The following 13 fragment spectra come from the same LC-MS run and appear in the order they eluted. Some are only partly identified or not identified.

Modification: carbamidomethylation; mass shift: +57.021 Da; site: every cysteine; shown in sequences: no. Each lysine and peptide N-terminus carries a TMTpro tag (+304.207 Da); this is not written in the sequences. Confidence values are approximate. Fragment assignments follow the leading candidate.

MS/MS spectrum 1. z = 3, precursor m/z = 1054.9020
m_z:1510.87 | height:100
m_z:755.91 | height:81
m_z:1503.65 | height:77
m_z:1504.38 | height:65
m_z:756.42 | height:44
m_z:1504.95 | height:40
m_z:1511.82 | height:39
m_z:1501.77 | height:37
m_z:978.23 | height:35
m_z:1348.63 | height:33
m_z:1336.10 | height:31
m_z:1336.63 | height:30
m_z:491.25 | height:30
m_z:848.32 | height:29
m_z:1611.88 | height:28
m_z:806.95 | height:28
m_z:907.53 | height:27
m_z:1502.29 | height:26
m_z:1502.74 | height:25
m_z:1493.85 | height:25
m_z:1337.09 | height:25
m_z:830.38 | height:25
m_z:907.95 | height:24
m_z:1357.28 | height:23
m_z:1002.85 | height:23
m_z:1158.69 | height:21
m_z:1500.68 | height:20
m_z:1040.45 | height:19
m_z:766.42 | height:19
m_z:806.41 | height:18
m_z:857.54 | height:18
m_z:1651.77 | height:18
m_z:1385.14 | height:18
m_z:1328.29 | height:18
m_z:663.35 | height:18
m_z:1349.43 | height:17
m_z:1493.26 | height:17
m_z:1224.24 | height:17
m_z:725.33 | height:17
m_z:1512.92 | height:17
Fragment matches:
mz,ion
491.25,b2
725.33,b12(2+)
755.91,y8(2+)
766.42,y4
806.95,y9(2+)
830.38,b6-H2O
848.32,b6
907.53,y11(2+)
1336.10,y20(2+)
1348.63,b11
1349.43,b11 M+1
1385.14,y21-NH3(2+) or y21-H2O(2+)
1493.85,y8-NH3
1510.87,y8
1511.82,y8 M+1
1611.88,y9
1651.77,b14
Leading candidate: ADGNSVNTGVETTTPSKQSNNK at M+1, 0.85
Calculated mass: 3160.6782 Da | Explained intensity: 46% | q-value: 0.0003

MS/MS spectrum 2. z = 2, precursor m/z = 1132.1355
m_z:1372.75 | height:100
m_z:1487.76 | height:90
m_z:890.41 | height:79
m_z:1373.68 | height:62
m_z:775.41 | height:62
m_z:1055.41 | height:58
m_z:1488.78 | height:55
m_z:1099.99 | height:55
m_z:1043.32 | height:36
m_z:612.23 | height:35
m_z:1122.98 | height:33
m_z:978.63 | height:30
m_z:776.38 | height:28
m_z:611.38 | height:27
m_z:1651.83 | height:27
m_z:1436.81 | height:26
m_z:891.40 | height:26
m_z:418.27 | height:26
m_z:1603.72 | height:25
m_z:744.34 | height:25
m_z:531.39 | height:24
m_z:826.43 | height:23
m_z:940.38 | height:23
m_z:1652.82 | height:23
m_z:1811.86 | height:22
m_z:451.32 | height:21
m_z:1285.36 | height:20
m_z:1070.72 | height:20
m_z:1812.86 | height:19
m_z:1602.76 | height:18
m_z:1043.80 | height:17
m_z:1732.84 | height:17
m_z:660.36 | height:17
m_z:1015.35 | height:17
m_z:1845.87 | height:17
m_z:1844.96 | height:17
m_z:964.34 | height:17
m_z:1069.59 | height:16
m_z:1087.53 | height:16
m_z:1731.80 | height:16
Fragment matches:
mz,ion
418.27,b1
451.32,y1
531.39,b2
611.38,y2
660.36,b3
744.34,y7(2+)
775.41,b4
776.38,b4 M+1
826.43,y4
890.41,b5
891.40,b5 M+1
940.38,y5
1122.98,p-H2O(2+)
1372.75,y6
1373.68,y6 M+1
1436.81,b7
1487.76,y7
1488.78,y7 M+1
1602.76,y8
1651.83,b9
1652.82,b9 M+1
1731.80,y9
1732.84,y9 M+1
1811.86,b10
1812.86,b10 M+1
1844.96,y10
1845.87,y10 M+1
Leading candidate: LIEDDKNSQCK at M+1, 0.99
Calculated mass: 2261.2507 Da | Explained intensity: 72% | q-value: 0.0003

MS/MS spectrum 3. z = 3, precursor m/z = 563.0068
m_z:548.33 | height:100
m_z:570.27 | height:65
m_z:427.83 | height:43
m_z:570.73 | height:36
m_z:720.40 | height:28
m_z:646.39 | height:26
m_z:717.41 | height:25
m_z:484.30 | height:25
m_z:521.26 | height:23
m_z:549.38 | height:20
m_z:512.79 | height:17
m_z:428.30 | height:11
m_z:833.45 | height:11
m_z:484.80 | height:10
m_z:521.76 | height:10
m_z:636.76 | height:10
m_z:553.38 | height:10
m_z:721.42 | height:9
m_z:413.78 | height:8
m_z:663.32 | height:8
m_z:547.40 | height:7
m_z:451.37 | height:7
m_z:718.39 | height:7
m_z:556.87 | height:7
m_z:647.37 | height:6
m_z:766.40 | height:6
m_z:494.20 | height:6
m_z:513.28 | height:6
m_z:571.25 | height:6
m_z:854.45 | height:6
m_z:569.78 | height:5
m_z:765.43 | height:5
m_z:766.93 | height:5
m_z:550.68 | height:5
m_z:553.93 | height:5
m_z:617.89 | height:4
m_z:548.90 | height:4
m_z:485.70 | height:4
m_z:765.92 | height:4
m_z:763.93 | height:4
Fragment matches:
mz,ion
427.83,b5(2+)
451.37,y1
484.30,b6(2+)
521.26,y7(2+)
548.33,y2
570.27,b8(2+)
646.39,b3
647.37,b3 M+1
663.32,y3
717.41,b4
718.39,b4 M+1
720.40,y4
721.42,y4 M+1
833.45,y5
854.45,b5
Leading candidate: VLEAHLGDPK, 0.99
Calculated mass: 1685.9962 Da | Explained intensity: 64% | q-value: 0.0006

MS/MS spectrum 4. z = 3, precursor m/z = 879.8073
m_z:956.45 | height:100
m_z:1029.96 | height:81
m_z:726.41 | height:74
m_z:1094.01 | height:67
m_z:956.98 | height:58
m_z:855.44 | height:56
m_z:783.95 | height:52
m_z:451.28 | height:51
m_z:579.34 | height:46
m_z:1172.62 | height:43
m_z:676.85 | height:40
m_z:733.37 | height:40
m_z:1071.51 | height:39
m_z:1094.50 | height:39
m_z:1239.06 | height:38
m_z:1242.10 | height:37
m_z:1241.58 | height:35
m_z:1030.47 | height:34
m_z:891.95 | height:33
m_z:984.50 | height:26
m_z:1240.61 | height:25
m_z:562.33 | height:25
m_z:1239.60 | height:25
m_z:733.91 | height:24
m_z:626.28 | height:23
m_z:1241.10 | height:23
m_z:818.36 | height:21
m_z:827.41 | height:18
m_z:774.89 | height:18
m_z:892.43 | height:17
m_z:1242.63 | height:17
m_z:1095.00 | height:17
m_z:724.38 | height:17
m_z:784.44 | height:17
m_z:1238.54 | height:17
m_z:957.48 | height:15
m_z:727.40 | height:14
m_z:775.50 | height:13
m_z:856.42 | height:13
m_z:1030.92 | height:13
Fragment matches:
mz,ion
451.28,y1
562.33,y2-NH3
579.34,y2
626.28,b8(2+)
676.85,b9(2+)
724.38,b10-H2O(2+)
726.41,y3
727.40,y3 M+1
733.37,b10(2+)
774.89,b11-H2O(2+)
783.95,b11(2+)
818.36,b12-H2O(2+)
827.41,b12(2+)
855.44,y4
856.42,y4 M+1
891.95,b13(2+)
956.45,b14(2+)
984.50,y5
1029.96,b15(2+)
1071.51,y6
1094.01,b16(2+)
1172.62,y7
Leading candidate: RFQELGSETLTSEEFQK, 0.99
Calculated mass: 2636.3943 Da | Explained intensity: 66% | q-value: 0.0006

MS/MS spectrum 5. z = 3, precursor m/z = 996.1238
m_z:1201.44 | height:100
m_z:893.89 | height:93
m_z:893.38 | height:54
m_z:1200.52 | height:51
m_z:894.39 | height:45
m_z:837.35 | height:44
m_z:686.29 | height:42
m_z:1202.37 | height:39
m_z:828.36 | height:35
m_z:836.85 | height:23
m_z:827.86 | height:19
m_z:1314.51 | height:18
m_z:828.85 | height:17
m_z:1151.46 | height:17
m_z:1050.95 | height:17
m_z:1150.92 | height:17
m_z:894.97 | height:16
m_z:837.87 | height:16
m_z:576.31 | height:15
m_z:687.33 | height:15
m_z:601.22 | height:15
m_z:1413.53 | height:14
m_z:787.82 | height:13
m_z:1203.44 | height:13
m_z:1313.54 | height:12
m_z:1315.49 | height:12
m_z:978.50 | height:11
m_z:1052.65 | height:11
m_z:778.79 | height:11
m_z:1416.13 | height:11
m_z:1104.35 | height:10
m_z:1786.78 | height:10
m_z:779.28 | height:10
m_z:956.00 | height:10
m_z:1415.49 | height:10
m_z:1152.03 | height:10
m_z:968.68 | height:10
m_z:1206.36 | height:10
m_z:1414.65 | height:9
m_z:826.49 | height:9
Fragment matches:
mz,ion
686.29,y5
687.33,y5 M+1
778.79,b11-H2O(2+)
787.82,b11(2+)
828.36,b12-H2O(2+)
837.35,b12(2+)
893.89,b13(2+)
968.68,y17(2+)
1050.95,b16(2+)
1151.46,b18(2+)
1200.52,y10
1313.54,y11
1786.78,b13
Leading candidate: R(+0.98)DPCGCYSVSSVLPGCAEPWNNR, 0.30 / RDPCGCYSVSSVLPGCAEPWNN(+0.98)R, 0.05

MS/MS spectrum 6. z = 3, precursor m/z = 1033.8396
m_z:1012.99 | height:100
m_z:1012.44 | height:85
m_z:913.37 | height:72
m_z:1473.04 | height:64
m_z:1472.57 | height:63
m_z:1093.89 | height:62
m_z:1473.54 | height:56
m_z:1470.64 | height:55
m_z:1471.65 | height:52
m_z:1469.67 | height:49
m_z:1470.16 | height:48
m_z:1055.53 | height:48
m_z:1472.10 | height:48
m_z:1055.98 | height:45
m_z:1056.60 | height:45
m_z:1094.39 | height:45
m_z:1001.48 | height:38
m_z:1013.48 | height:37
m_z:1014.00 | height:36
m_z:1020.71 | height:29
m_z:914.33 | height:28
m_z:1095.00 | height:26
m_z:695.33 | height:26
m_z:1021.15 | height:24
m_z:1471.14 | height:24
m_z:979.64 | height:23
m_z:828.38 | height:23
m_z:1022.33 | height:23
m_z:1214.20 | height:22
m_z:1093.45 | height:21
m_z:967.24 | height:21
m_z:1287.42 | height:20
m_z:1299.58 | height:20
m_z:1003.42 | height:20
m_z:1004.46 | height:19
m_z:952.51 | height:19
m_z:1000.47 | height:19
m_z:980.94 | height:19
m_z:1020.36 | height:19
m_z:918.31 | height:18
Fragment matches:
mz,ion
828.38,y12(2+)
913.37,b5
914.33,b5 M+1
1000.47,y15(2+)
1093.89,y16(2+)
1287.42,y19(2+) or a8
1299.58,y8
1469.67,y10
Leading candidate: GYWSDWSEEANGITYEDRPSK at M+1, 0.65

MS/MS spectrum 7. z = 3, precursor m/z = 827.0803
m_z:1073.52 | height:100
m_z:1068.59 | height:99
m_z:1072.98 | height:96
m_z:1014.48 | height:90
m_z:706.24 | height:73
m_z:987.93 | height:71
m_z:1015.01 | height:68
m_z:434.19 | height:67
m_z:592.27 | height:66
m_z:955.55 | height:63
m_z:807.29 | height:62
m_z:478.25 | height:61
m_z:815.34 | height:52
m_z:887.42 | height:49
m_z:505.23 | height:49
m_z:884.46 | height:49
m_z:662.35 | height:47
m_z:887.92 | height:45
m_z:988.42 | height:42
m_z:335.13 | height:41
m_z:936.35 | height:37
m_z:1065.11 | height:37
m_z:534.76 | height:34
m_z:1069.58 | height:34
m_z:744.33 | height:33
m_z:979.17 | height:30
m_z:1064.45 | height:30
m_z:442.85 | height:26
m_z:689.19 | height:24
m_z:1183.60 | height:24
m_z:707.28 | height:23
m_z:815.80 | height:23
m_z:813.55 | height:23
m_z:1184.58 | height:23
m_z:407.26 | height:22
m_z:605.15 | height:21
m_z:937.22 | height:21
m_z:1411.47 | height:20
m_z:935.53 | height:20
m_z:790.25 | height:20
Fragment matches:
mz,ion
335.13,y2
407.26,b5(2+)
434.19,y3
442.85,b6(2+)
505.23,y4
592.27,y5
689.19,y6-NH3
706.24,y6
707.28,y6 M+1
790.25,y7-NH3
807.29,y7
813.55,b5
884.46,b6
887.42,b14(2+)
935.53,b15-H2O(2+)
936.35,y8
937.22,y8 M+1
955.55,b7
979.17,b16-H2O(2+)
987.93,b16(2+)
1014.48,b17-H2O(2+)
1064.45,b18-H2O(2+) or b18-NH3(2+)
1068.59,b8
1069.58,b8 M+1
1073.52,b18(2+)
1183.60,b9
1184.58,b9 M+1
1411.47,y12
Leading candidate: PALNLAALDCAEETNSAVCR, 0.98
Calculated mass: 2478.2167 Da | Explained intensity: 69% | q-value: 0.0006

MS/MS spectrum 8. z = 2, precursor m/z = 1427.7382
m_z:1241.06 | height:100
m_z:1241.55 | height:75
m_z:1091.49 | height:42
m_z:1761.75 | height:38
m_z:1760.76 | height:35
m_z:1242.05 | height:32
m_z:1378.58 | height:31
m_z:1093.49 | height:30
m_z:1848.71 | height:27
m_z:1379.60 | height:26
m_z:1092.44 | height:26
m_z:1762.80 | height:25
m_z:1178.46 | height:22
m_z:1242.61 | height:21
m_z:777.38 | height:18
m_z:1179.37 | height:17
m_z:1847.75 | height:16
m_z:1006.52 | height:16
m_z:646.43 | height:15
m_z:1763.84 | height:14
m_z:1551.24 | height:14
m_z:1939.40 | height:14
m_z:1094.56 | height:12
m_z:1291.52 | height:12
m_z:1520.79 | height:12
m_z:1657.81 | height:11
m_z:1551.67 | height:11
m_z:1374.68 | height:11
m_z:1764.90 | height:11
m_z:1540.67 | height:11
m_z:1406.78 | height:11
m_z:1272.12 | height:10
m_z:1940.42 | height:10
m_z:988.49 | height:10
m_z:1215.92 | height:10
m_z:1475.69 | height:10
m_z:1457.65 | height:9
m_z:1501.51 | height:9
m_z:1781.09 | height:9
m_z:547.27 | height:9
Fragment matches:
mz,ion
547.27,b2
646.43,b3 or y12(2+)
777.38,b4
988.49,b6-H2O
1006.52,b6
1091.49,y10
1092.44,y10 M+1
1093.49,b7
1094.56,b7 M+1
1178.46,y11
1179.37,y11 M+1
1291.52,y12
1378.58,y13
1379.60,y13 M+1
1457.65,b11-H2O
1475.69,b11
1657.81,b13-H2O
1760.76,y17
1761.75,y17 M+1
1847.75,y18
Leading candidate: EIVMTQSPATLSLSPGETATISCR at M+1, 0.45 / EIVMTQSPATLSLSPGETATLSCR at M+1, 0.45

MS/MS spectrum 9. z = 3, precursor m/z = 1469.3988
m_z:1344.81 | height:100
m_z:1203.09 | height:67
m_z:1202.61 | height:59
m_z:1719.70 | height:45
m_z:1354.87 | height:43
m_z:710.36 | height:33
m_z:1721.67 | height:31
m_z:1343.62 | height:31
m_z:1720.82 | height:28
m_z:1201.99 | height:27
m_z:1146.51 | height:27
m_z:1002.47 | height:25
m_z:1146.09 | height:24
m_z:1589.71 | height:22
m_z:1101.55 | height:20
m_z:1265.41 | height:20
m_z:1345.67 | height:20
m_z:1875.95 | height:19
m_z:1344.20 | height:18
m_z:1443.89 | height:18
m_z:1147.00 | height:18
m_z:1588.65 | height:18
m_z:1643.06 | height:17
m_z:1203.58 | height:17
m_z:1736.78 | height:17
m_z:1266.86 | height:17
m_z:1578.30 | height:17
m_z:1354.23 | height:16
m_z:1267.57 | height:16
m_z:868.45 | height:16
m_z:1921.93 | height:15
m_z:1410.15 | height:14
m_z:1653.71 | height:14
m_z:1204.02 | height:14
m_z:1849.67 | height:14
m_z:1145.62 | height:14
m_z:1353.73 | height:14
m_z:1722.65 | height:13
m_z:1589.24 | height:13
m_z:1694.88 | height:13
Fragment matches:
mz,ion
710.36,y3
868.45,y9(2+)
1002.47,b6 or b15(2+)
1101.55,b7
1146.09,y15(2+)
1202.61,y16(2+) or y27(3+)
1343.62,y19(2+)
1344.81,y6
1588.65,y23(2+)
1589.71,b11
1653.71,y24(2+)
1921.93,y11
Leading candidate: SHCLAEVEN(+0.98)DEMPADLPSLAADYVESKDVCK, 0.50 / SHCLAEVENDEMPADLPSLAADYVESKDVCK at M+1, 0.30

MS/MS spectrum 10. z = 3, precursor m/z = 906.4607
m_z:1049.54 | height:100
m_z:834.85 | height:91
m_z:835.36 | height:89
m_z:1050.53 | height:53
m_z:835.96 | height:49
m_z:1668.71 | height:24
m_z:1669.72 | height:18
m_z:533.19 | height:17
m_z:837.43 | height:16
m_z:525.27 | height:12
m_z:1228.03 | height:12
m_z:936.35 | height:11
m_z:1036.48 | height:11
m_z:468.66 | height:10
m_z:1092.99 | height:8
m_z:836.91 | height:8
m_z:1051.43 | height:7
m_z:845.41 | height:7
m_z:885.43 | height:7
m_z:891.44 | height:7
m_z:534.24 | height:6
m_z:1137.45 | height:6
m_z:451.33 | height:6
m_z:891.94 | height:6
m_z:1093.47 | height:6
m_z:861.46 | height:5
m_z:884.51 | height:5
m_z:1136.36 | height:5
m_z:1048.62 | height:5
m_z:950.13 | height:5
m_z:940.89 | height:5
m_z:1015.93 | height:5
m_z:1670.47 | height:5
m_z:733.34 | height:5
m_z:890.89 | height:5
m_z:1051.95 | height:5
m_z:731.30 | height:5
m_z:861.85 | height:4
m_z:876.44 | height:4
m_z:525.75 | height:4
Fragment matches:
mz,ion
468.66,b6(2+)
525.27,b7(2+)
533.19,y4
534.24,y4 M+1
834.85,y14(2+)
837.43,b5
845.41,y7
891.44,y15(2+)
936.35,b6
940.89,y16(2+)
1036.48,b16(2+)
1049.54,b7
1050.53,b7 M+1
1092.99,b17(2+)
1228.03,b19-H2O(2+) or b19-NH3(2+)
1668.71,y14
1669.72,y14 M+1
Leading candidate: SMADQVLPPGWQEEQAITWAR, 0.90
Calculated mass: 2716.3604 Da | Explained intensity: 62% | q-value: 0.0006

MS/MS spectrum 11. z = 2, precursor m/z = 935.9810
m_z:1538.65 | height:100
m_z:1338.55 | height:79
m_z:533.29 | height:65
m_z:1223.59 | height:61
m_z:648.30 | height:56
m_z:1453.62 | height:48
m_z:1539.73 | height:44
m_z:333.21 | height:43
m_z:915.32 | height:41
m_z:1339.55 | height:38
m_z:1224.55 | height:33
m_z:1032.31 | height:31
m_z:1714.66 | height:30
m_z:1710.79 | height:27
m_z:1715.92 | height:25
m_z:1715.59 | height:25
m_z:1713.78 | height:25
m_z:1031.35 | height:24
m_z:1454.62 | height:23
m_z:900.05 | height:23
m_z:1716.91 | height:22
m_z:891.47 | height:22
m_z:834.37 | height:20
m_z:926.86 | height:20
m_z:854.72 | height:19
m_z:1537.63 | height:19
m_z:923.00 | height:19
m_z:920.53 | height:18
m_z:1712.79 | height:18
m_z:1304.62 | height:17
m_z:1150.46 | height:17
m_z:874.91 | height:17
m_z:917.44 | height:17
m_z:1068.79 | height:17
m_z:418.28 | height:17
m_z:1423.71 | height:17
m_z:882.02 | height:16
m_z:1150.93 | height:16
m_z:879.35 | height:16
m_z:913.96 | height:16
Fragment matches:
mz,ion
333.21,y3
418.28,b1
533.29,b2
648.30,b3
834.37,y7
926.86,p-H2O(2+)
1150.46,b7
1223.59,y10
1224.55,y10 M+1
1338.55,y11
1339.55,y11 M+1
1423.71,b9
1453.62,y12
1454.62,y12 M+1
1538.65,b10
1539.73,b10 M+1
Leading candidate: LN(+0.98)DFELLCLDGTR, 0.99
Calculated mass: 1869.9467 Da | Explained intensity: 57% | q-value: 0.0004

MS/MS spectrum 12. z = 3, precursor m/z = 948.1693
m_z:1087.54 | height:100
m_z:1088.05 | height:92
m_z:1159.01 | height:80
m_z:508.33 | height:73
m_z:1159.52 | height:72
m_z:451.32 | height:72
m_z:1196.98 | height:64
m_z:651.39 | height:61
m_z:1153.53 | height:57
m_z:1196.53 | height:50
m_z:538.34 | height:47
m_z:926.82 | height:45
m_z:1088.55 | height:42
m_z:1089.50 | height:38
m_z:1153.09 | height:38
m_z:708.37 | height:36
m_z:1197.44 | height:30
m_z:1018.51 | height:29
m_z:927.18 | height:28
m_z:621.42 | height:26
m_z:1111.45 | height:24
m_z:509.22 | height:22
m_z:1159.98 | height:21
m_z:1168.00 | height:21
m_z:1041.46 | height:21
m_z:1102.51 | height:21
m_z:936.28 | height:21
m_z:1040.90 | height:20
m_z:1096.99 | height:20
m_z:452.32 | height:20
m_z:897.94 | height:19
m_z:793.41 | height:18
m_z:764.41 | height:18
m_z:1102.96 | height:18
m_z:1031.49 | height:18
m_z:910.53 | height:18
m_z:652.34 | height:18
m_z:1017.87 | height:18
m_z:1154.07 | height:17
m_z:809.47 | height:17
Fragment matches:
mz,ion
451.32,y1
508.33,y2
509.22,y2 M+1
621.42,y3
708.37,y4
793.41,b11(2+)
809.47,y5
910.53,y6
1017.87,b15(2+)
1102.51,b17-H2O(2+)
1111.45,b17(2+)
1168.00,b18(2+)
1196.98,b19(2+)
Leading candidate: M(+15.99)VN(+0.98)GQEELHIISMETTSIGK, 0.60 / M(+15.99)VNGQ(+0.98)EELHIISMETTSIGK, 0.10 / MVNGQ(+0.98)EELHIISM(+15.99)ETTSIGK, 0.05

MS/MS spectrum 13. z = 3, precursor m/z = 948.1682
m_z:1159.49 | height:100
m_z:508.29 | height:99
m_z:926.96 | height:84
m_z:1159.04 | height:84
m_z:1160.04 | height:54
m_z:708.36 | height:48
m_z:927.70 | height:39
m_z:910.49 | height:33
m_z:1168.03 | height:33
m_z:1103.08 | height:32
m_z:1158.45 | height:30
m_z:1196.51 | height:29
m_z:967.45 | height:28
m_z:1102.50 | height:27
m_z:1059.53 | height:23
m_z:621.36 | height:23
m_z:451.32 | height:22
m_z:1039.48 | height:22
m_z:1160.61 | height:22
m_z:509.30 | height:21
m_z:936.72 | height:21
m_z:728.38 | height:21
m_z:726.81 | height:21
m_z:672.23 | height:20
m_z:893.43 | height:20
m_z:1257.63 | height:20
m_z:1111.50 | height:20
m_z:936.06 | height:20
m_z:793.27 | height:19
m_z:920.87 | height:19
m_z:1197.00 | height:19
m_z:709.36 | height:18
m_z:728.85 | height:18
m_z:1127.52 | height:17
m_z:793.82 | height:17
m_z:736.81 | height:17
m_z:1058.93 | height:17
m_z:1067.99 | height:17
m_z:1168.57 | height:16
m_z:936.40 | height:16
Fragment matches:
mz,ion
451.32,y1
508.29,y2
509.30,y2 M+1
621.36,y3
708.36,y4
709.36,y4 M+1
736.81,b10(2+)
793.27,b11(2+)
893.43,y6-NH3 or b13-H2O(2+)
910.49,y6
967.45,b14(2+)
1039.48,y7
1058.93,b16-H2O(2+)
1067.99,b16(2+)
1102.50,b17-H2O(2+)
1111.50,b17(2+)
1159.04,b18-H2O(2+)
1168.03,b18(2+)
1197.00,b19(2+)
1257.63,y9
Leading candidate: M(+15.99)VN(+0.98)GQEELHIISMETTSIGK, 0.45 / MVN(+0.98)GQEELHIISM(+15.99)ETTSIGK, 0.25

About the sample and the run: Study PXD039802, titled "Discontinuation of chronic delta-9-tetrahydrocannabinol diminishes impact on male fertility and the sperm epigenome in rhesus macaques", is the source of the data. Sample from Macaca mulatta. Sample details: run type: fraction series; material: seminal fluid; mixed conditions: pre-THC, moderate THC, heavy THC and post-discontinuation samples plus pooled reference. The digesting enzyme was trypsin. Tandem mass spectra were obtained on Orbitrap Fusion. Fragment masses are of low resolution, good to about 0.5 m/z.